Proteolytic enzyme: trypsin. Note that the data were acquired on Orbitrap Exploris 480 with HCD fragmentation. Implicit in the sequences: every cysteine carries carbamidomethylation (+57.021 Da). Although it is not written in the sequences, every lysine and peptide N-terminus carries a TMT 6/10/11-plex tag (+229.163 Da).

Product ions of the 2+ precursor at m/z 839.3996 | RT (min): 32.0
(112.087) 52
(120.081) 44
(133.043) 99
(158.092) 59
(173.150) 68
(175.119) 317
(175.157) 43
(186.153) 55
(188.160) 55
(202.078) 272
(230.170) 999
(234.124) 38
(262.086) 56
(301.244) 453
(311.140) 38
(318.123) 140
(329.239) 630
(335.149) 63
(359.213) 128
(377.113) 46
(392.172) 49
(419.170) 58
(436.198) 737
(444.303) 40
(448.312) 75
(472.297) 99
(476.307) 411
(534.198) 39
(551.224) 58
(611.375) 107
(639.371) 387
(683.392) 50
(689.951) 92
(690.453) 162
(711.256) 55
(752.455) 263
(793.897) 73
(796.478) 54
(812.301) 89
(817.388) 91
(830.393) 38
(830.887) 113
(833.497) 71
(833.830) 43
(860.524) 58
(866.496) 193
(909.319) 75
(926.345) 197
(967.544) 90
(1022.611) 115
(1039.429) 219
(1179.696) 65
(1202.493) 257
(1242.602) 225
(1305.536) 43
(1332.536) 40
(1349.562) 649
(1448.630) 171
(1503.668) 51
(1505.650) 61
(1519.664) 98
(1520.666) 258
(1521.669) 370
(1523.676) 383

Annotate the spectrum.
ion	m/z
imm R-NH3	112.09
imm F	120.08
imm C(cam)	133.04
y1-NH3	158.09
y1	175.12
intact tag	230.17
internal TC	262.09
a1	301.24
internal FY	311.14
y2-NH3	318.12
b1	329.24
y2	335.15
internal TCD	377.11
y3-NH3	419.17
y3	436.20
a2	448.31
b2	476.31
y4-NH3	534.20
y4	551.22
a3	611.38
b3	639.37
y5	711.26
b4	752.46
y6	812.30
precursor-H2O++	830.39
precursor-NH3++	830.89
b5	866.50
y7-NH3	909.32
y7	926.35
b6	967.54
y8	1039.43
y9	1202.49
b8	1242.60
y10-NH3	1332.54
y10	1349.56

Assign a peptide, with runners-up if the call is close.
VFYLNTCDTCR, probability 0.99